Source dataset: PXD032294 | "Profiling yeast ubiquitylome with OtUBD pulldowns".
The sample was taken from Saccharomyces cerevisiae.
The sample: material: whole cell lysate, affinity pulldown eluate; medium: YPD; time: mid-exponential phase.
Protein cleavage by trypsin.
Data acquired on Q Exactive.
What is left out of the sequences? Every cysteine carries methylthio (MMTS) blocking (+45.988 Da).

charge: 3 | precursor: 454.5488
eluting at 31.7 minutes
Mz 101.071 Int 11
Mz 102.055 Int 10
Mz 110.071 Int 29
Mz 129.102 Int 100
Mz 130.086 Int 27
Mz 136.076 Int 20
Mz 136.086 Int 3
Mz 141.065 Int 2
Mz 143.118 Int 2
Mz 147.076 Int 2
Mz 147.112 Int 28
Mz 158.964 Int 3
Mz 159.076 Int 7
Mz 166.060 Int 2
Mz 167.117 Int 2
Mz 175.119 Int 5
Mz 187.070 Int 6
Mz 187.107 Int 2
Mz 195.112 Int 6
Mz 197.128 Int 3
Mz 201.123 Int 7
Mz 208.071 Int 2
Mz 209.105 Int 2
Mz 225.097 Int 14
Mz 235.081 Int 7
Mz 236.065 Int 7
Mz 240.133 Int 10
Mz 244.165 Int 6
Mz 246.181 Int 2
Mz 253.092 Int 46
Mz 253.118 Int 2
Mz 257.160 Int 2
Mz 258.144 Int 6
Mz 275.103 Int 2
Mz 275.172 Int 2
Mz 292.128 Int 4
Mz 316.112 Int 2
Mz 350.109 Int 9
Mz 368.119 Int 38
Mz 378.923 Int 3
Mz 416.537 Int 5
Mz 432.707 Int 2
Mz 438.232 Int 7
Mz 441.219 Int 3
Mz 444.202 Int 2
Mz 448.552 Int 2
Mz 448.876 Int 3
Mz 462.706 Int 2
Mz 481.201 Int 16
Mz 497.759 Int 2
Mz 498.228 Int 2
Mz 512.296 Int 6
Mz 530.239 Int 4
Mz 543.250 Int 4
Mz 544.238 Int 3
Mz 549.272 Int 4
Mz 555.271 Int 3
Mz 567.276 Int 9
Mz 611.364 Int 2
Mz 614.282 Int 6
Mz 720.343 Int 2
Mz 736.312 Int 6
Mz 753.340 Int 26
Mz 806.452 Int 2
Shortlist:
  DHDLKGEEYQK - near certain, 99%
Modified residues: none | Calculated monoisotopic mass: 1360.6259 Da | Backbone bonds with an ion: 8 of 10 | Species: Saccharomyces cerevisiae | Observed mass: 1360.625 Da | Order taken from the database: D1-H2, G6-E7
Fragment assignments:
ion	m/z
imm. Q	101.071
imm. E	102.055
imm. H	110.071
y1-18	129.102
y1-17	130.086
imm. Y	136.076
y1	147.112
int GE-28	159.076
int GE	187.070
a2	225.097
b2-18	235.081
b2	253.092
y2-18	257.160
y2-17	258.144
y2	275.172
int YQ	292.128
int GEE	316.112
b3-18	350.109
b3	368.119
y7-17(2+)	432.707
y3	438.232
y7(2+)	441.219
precursor-18(3+)	448.552
precursor-17(3+)	448.876
b8(2+)	462.706
b4	481.201
y8(2+)	497.759
b9(2+)	544.238
y4-18	549.272
y9(2+)	555.271
y4	567.276
y6-17	736.312
y6	753.340